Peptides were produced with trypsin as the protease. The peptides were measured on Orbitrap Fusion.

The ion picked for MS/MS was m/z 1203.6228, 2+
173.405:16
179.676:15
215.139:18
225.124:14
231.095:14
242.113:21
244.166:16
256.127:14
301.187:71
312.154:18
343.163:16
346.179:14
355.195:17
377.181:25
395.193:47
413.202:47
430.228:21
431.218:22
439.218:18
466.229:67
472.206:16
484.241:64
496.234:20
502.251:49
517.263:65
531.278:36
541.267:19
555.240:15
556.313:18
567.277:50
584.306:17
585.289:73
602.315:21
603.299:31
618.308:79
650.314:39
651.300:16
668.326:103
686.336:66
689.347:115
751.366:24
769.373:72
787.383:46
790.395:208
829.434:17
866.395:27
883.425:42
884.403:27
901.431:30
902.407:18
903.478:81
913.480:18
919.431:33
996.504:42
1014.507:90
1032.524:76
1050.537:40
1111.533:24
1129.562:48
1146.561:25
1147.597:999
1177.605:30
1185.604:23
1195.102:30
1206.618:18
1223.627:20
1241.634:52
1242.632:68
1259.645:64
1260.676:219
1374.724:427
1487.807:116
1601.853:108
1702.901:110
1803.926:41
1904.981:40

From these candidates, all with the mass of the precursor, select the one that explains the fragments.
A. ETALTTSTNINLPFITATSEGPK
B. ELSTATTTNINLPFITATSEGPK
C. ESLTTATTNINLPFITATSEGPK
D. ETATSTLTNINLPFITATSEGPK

B
In terms of matched b and y ions, the counts are 21 for A, 24 for B, 22 for C and 20 for D.

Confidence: firm, 99%
Interpreted peaks: 215.139 [a2] | 225.124 [b2-H2O] | 244.166 [y2] | 301.187 [y3] | 312.154 [b3-H2O] | 413.202 [b4-H2O] | 430.228 [y4] | 431.218 [b4] | 484.241 [b5-H2O] | 502.251 [b5] | 517.263 [y5] | 585.289 [b6-H2O] | 603.299 [b6] | 618.308 [y6] | 686.336 [b7-H2O] | 689.347 [y7] | 787.383 [b8-H2O] | 790.395 [y8] | 901.431 [b9-H2O] | 902.407 [b9-NH3] | 903.478 [y9] | 919.431 [b9] | 1014.507 [b10-H2O] | 1032.524 [b10] | 1050.537 [y10] | 1146.561 [b11] | 1147.597 [y11] | 1195.102 [precursor-NH3²⁺] | 1241.634 [b12-H2O] | 1242.632 [b12-NH3] | 1259.645 [b12] | 1260.676 [y12] | 1374.724 [y13] | 1487.807 [y14] | 1601.853 [y15] | 1702.901 [y16] | 1803.926 [y17] | 1904.981 [y18]